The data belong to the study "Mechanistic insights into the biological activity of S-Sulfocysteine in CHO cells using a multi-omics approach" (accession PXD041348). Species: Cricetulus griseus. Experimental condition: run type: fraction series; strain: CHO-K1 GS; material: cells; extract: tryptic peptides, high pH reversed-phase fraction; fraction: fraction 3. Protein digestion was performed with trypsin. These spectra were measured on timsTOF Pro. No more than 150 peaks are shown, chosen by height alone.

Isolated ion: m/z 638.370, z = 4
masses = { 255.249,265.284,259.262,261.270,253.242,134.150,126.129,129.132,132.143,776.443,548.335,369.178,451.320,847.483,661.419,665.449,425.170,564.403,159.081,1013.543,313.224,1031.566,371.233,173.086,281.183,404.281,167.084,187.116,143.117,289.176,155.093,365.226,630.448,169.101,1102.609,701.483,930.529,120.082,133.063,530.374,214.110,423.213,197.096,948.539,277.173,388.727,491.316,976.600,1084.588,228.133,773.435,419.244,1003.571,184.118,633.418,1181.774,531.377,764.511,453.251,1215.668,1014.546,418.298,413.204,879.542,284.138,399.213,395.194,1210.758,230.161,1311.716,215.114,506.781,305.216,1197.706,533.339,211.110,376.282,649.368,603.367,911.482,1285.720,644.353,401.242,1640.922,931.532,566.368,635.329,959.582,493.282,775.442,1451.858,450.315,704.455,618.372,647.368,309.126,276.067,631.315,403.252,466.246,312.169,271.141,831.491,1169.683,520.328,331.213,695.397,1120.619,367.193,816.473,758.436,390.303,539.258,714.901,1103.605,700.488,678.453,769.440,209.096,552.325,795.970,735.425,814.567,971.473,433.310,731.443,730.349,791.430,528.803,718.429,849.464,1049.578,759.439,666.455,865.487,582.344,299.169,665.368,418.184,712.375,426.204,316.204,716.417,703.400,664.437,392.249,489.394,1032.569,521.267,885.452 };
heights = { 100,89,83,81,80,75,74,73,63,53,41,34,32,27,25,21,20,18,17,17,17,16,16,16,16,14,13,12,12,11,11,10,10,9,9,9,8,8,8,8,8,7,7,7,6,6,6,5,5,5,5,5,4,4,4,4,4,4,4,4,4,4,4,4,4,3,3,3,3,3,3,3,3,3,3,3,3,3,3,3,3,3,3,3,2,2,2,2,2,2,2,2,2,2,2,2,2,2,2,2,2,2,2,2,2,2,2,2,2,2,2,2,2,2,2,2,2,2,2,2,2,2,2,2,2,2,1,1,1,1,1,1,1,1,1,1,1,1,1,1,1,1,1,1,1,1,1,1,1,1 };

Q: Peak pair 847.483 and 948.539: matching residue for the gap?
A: The two peaks differ by 101.056; this matches threonine (T), residue mass 101.048.

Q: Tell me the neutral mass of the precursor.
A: The value is 2549.451 Da, the product of (m/z − 1.00728) and 4.

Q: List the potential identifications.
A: {"(tmtpro)-VSGIDATTALNVGAPDVTLK(tmtpro)": "very high"}

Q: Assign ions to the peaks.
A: 126.129 is reporter | 129.132 is reporter | 132.143 is reporter | 134.150 is reporter | 228.133 is int VGA | 271.141 is int NVG | 299.169 is int ALN | 305.216 is intact tag | 376.282 is a1 | 404.281 is b1 | 413.204 is int PDVT | 433.310 is y1-H2O | 451.320 is y1 | 491.316 is b2 | 548.335 is b3 | 564.403 is y2 | 661.419 is b4 | 665.449 is y3 | 666.455 is y3 isotope | 758.436 is b5-H2O | 759.439 is b5-H2O isotope | 764.511 is y4 | 776.443 is b5 | 847.483 is b6 | 879.542 is y5 | 930.529 is b7-H2O | 931.532 is b7-H2O isotope | 948.539 is b7 | 959.582 is y6-NH3 | 976.600 is y6 | 1031.566 is b8-H2O | 1032.569 is b8-H2O isotope | 1049.578 is b8 | 1102.609 is b9-H2O | 1103.605 is b9-H2O isotope | 1120.619 is b9

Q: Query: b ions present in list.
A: b1, b2, b3, b4, b5, b6, b7, b8 and b9.

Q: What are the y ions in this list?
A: y1, y2, y3, y4, y5 and y6.